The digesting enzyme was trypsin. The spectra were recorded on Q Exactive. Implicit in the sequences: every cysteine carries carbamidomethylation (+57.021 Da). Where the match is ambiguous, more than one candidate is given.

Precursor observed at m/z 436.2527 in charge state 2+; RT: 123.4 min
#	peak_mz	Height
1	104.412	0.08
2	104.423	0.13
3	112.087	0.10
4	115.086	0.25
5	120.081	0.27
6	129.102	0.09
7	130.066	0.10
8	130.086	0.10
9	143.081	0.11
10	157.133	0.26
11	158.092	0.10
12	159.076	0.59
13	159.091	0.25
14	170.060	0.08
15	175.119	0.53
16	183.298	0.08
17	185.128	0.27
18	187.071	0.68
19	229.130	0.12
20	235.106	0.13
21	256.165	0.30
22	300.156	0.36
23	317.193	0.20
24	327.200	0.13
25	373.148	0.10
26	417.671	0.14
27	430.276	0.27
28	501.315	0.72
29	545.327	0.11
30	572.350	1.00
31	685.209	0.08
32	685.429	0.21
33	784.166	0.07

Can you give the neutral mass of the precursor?
870.491 Da, obtained as 2 × (m/z − 1.00728).

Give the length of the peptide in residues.
The peptide has 9 residues.

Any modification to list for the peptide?
No, none.

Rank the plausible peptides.
DALAALAAR - 0.99

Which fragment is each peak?
m/z 175.12: y1
m/z 317.19: y3
m/z 430.28: y4
m/z 501.32: y5
m/z 572.35: y6
m/z 685.43: y7
m/z 187.07: b2
m/z 300.16: b3
m/z 158.09: y1-17
m/z 229.13: y2-17
m/z 159.08: a2
m/z 115.09: internal AA-28
m/z 143.08: internal AA
m/z 157.13: internal AL-28
m/z 185.13: internal AL
m/z 256.17: internal ALA
m/z 327.20: internal ALAA
m/z 112.09: R-17 immonium

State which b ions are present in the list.
b2 and b3.

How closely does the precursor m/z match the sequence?
The calculated m/z comes out at 436.2534, for an error of -1.7 ppm.